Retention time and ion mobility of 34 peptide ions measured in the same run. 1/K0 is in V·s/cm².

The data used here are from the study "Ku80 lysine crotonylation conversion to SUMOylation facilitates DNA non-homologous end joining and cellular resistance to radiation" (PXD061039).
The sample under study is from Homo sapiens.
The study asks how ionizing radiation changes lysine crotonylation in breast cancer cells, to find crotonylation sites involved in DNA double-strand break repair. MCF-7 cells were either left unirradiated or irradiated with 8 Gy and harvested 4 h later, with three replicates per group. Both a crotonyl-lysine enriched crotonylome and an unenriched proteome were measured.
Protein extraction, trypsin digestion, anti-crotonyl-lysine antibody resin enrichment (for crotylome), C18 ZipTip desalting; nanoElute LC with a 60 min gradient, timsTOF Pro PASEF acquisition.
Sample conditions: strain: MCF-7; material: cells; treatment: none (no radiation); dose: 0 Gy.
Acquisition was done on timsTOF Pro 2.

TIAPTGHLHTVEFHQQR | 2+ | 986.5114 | 12.9 min | 1.142
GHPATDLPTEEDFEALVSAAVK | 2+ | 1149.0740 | 76.4 min | 1.257
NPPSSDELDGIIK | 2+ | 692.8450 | 36.8 min | 0.989
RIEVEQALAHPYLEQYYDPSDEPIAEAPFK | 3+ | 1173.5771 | 66.1 min | 1.101
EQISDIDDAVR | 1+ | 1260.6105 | 25.4 min | 1.312
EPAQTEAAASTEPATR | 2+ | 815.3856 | 7.5 min | 1.037
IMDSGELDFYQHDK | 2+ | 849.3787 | 34.1 min | 1.141
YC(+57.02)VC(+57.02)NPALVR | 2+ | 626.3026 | 24.0 min | 0.923
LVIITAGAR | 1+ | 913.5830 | 24.6 min | 1.198
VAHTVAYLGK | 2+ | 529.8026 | 8.0 min | 0.912
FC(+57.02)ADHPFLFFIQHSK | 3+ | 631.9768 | 54.3 min | 0.920
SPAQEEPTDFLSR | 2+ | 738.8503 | 32.5 min | 1.008
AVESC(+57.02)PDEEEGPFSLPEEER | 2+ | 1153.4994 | 43.7 min | 1.186
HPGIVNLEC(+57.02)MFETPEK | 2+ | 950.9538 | 55.3 min | 1.150
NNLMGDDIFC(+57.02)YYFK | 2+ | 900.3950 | 77.0 min | 1.134
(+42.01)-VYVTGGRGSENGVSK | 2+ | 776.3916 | 44.9 min | 1.065
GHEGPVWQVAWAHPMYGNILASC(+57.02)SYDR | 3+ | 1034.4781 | 64.2 min | 1.058
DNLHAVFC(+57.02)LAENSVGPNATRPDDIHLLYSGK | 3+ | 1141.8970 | 67.3 min | 1.193
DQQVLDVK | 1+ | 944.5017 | 14.5 min | 1.135
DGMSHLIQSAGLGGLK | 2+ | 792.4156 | 49.3 min | 1.079
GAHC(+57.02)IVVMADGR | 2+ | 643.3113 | 12.8 min | 0.953
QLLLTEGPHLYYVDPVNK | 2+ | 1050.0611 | 56.5 min | 1.246
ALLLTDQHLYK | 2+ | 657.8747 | 31.6 min | 1.008
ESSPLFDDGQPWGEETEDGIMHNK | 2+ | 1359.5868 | 53.4 min | 1.320
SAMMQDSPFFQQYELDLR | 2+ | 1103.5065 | 72.7 min | 1.231
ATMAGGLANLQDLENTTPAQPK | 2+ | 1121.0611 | 53.2 min | 1.273
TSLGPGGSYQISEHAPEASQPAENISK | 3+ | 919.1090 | 30.8 min | 1.012
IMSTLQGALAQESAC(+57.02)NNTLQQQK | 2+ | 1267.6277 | 43.2 min | 1.324
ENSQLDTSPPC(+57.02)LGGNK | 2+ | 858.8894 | 22.1 min | 1.072
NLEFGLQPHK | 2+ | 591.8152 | 22.6 min | 0.944
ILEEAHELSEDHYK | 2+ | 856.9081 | 18.2 min | 1.139
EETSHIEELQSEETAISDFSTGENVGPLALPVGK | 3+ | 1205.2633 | 74.9 min | 1.164
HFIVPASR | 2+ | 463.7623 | 9.5 min | 0.836
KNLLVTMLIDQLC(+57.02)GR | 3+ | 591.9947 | 78.1 min | 0.834